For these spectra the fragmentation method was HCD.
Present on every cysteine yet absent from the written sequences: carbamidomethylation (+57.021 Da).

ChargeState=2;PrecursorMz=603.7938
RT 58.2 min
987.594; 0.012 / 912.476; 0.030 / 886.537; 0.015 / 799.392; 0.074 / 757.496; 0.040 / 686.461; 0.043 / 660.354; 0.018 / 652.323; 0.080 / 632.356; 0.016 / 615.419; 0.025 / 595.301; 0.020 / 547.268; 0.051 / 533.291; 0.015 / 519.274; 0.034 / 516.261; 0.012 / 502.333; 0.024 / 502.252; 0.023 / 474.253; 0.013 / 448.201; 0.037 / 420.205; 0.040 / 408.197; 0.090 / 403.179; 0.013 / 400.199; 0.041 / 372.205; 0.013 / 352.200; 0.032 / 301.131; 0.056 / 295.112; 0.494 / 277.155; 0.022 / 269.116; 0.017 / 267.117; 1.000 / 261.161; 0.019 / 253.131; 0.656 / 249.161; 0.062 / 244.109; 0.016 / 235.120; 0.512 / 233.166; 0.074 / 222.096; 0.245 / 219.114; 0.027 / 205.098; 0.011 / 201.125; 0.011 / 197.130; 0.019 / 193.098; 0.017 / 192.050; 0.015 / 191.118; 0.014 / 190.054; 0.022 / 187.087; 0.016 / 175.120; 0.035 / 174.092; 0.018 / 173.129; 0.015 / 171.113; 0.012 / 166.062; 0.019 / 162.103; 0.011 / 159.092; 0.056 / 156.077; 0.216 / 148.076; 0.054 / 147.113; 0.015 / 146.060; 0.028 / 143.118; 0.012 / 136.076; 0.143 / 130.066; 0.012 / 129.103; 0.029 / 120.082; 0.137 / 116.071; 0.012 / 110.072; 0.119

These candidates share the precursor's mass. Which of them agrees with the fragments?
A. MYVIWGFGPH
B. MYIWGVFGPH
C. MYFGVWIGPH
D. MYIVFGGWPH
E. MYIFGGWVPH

E; MYIFGGWVPH.

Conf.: secure
What each peak is:
110.072,Imm-H
120.082,Imm-F
136.076,Imm-Y
156.077,y1
159.092,Imm-W
197.130,int VP
205.098,int FG
233.166,int IF-CO
235.120,y2-H2O
244.109,int GW
249.161,int YI-CO
253.131,y2
261.161,int IF
267.117,a2
277.155,int YI
295.112,b2
301.131,int GGW
352.200,y3
400.199,y7 2+
408.197,b3
448.201,int FGGW
595.301,y5
652.323,y6
799.392,y7
912.476,y8